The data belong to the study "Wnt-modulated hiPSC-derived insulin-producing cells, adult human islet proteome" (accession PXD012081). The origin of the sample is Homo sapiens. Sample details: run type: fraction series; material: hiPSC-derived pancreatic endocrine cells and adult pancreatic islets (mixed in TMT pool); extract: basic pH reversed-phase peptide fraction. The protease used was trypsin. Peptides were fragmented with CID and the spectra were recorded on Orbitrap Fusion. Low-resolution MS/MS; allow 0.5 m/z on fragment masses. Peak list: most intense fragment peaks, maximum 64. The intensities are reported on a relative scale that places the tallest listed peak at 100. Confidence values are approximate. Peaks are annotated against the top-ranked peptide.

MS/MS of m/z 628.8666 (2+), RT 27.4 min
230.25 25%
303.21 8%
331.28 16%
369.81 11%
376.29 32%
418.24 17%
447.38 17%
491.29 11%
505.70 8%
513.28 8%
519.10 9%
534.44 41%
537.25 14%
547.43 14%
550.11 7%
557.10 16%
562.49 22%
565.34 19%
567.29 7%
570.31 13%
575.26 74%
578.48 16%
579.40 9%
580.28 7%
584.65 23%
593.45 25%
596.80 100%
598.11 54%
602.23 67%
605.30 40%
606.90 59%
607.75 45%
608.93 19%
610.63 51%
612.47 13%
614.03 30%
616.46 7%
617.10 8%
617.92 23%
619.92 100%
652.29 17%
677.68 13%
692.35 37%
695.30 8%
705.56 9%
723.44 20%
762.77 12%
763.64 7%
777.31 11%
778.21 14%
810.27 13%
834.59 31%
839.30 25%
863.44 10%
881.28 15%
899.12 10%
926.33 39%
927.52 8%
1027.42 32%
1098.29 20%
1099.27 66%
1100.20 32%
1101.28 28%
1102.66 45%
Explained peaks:
331.28: b1
376.29: y1
418.24: b2
447.38: y2
534.44: y3
537.25: a3
547.43: b3-H2O
565.34: b3
605.30: y4
619.92: precursor-H2O^2
652.29: b4
692.35: y5
695.30: a5
723.44: b5
810.27: b6
839.30: y6
863.44: b7-H2O
881.28: b7
926.33: y7
927.52: y7 13C
Rank 1: [TMT6plex]-TSFSASAK[TMT6plex]
Estimated confidence: almost certain
Modified residues: a TMT 6/10/11-plex tag on the N-terminus and a TMT 6/10/11-plex tag on K8; Molecular formula: C50[13C]8H95N11[15N]2O17; Precursor mass error: +0.7 ppm; From protein: Netrin receptor DCC (DCC, P43146); Neutral mass: 1255.719 Da; Residues whose order the peaks leave open: none